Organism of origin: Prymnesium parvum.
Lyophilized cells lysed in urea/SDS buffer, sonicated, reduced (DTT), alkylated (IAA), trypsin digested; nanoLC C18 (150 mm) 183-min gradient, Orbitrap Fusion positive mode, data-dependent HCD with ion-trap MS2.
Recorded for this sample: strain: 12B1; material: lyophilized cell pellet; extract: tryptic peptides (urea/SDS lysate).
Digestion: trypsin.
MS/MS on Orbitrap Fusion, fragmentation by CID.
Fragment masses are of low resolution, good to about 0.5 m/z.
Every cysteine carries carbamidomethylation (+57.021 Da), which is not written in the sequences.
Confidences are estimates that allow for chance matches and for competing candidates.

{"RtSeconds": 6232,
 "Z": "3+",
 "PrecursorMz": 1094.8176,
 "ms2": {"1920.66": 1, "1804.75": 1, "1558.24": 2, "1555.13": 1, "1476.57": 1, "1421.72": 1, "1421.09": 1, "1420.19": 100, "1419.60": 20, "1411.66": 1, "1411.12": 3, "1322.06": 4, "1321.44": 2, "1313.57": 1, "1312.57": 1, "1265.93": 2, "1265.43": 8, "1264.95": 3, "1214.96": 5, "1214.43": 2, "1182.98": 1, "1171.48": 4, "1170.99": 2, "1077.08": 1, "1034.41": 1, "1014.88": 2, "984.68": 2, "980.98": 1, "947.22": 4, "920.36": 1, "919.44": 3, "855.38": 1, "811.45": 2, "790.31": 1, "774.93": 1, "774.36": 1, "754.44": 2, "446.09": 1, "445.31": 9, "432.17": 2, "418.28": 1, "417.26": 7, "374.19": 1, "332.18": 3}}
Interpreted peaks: 919.44 (y_8) | 1034.41 (y_9) | 1312.57 (y_11) | 1014.88 (y_17²⁺) | 1214.96 (y_21²⁺) | 1265.43 (y_22²⁺) | 1321.44 (y_23²⁺) | 1419.60 (y_25²⁺) | 332.18 (b_3) | 445.31 (b_4) | 754.44 (b_7) | 417.26 (a_4) | 920.36 (y_8 iso1)
Best match: APYIPVITSPTDTSNFEHYDDEGGEDWAR, very high, 99%
PTMs: none; Chemical formula: C145H204N36O52; Calculated mass: 3281.4425 Da; Precursor error: -3.5 ppm; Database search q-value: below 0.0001; Protein match: cGMP-dependent protein kinase (AB1Y20_009319, A0AB34K408); Residues whose order the peaks leave open: A1-Y3, P5-V6, S9-D12, T13-H18, Y19-D20, E22-R29